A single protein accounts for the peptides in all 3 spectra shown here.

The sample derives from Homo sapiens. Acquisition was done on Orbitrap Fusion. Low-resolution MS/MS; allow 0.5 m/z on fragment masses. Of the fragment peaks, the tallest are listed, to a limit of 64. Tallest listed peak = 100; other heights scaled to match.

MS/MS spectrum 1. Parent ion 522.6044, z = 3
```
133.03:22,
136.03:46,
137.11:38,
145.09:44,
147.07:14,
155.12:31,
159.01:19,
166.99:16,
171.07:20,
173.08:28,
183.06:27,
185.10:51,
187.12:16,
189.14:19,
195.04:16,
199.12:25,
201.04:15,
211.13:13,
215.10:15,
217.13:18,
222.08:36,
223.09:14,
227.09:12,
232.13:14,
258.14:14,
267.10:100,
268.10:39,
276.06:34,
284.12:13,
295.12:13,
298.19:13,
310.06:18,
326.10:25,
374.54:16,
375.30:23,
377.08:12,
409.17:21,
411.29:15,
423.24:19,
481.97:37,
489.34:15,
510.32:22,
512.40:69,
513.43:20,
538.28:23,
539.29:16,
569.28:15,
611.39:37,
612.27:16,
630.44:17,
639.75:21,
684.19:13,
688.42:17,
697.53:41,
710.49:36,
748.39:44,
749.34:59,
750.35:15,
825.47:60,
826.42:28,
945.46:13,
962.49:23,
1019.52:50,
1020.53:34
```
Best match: ATDC[Carbamidomethyl]VGHDVVTLLR[Label:13C(6)15N(4)]
Estimated confidence: confident, 99%
Marked peaks: y1 (185.10); y2 (298.19); y3 (411.29); y4 (512.40); y5 (611.39); y6 (710.49); y7 (825.47); y8 (962.49); y8++ (481.97); y9 (1019.52); y9++ (510.32); y11++ (639.75); y12++ (697.53); b2 (173.08); b11-H2O++ (569.28); a2 (145.09); y4 iso1 (513.43); y5 iso1 (612.27); y7 iso1 (826.42); y9 iso1 (1020.53)

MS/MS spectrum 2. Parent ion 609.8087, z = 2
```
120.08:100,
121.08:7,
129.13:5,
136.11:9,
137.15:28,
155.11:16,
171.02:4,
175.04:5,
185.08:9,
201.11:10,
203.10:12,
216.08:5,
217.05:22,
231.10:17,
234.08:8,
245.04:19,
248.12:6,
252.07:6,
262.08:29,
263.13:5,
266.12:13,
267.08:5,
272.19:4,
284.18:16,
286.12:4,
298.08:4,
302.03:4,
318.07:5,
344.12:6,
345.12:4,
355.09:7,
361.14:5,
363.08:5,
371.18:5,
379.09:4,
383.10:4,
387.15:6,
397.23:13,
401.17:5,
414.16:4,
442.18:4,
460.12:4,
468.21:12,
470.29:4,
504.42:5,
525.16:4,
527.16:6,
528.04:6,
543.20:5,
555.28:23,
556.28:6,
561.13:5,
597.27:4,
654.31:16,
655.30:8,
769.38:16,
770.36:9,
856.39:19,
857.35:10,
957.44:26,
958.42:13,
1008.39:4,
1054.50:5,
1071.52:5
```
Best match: FNTSDVSAIEK[Label:13C(6)15N(2)]
Estimated confidence: confident, 99%
Marked peaks: y1 (155.11); y2 (284.18); y3 (397.23); y4 (468.21); y5 (555.28); y6 (654.31); y7 (769.38); y8 (856.39); y9 (957.44); y10 (1071.52); b2 (262.08); b3 (363.08); y1-H2O (137.15); y2-H2O (266.12); y10-NH3 (1054.50); b2-NH3 (245.04); a2 (234.08); y5 iso1 (556.28); y6 iso1 (655.30); y7 iso1 (770.36); y8 iso1 (857.35); y9 iso1 (958.42)

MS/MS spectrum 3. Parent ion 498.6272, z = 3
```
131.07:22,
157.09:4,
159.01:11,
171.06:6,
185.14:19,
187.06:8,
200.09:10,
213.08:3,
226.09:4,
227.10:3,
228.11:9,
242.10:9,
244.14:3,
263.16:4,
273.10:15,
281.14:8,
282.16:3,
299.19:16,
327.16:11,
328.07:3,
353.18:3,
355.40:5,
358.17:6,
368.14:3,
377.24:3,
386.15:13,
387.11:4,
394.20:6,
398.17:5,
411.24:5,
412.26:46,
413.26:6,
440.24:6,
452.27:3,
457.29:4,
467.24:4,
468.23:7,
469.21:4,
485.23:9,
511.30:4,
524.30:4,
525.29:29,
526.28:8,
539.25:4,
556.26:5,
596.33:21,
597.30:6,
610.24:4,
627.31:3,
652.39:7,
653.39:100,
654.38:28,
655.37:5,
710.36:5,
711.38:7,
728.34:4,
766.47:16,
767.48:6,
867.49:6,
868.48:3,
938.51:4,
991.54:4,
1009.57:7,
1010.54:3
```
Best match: SANLVAATLGAILNR[Label:13C(6)15N(4)]
Estimated confidence: confident, 99%
Marked peaks: y1 (185.14); y2 (299.19); y3 (412.26); y4 (525.29); y4++ (263.16); y5 (596.33); y6 (653.39); y6++ (327.16); y7 (766.47); y8 (867.49); y9 (938.51); y10 (1009.57); b2 (159.01); b3 (273.10); b4 (386.15); b5 (485.23); b6 (556.26); b7 (627.31); b8 (728.34); y2-H2O (281.14); y3-H2O (394.20); y10-H2O (991.54); b4-H2O (368.14); b5-H2O (467.24); b5-NH3 (468.23); b6-NH3 (539.25); b7-NH3 (610.24); b8-H2O (710.36); b8-NH3 (711.38); a2 (131.07); a5 (457.29); b4 iso1 (387.11); y3 iso1 (413.26); y4 iso1 (526.28); y5 iso1 (597.30); y6 iso1 (654.38); y7 iso1 (767.48); y8 iso1 (868.48); y10 iso1 (1010.54)

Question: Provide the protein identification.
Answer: Hexokinase-1 (HK1, P19367).

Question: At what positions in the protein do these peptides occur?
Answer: FNTSDVSAIEK (334-344), SANLVAATLGAILNR (382-396), ATDCVGHDVVTLLR (625-638).

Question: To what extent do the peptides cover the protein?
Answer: 4% of the protein: 40 of 917 residues.